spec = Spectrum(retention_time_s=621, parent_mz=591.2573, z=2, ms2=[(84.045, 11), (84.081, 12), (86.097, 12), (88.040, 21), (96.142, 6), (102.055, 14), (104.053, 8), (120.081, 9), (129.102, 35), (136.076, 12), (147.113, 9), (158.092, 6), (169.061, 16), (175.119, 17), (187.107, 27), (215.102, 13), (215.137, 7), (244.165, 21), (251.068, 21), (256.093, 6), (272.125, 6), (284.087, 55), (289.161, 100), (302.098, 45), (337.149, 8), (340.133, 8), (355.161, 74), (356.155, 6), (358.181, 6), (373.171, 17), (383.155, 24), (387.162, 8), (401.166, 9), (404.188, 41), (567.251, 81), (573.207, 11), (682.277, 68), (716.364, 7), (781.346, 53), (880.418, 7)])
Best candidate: EGDVVDYN(deam)GGR [99%]
Formula: C48H72N14O21 | Monoisotopic mass: 1180.4996 Da | Error: +0.3 ppm | Precursor neutral mass: 1180.500 Da | Order taken from the database: E1-D3
Labelled peaks: immonium E-H2O (84.045), immonium D (88.040), a1 (102.055), immonium Y (136.076), y1-NH3 (158.092), b2-H2O (169.061), y1 (175.119), int. DV-CO (187.107), int. DV (215.102), int. GDV (272.125), b3-H2O (284.087), y3 (289.161), b3 (302.098), a4 (373.171), b4-H2O (383.155), y4-NH3 (387.162), b4 (401.166), y4 (404.188), y5 (567.251), y6 (682.277), y7 (781.346), y8 (880.418)

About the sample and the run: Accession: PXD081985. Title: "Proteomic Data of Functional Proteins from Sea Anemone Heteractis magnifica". Proteins of the sea anemone Heteractis magnifica tentacle and column were profiled by integrating transcriptome and shotgun proteomics to catalogue venom and functional protein families. This deposit holds tissue proteome runs; the tissues were compared descriptively. For digestion, trypsin was used. Setup: Q Exactive, HCD.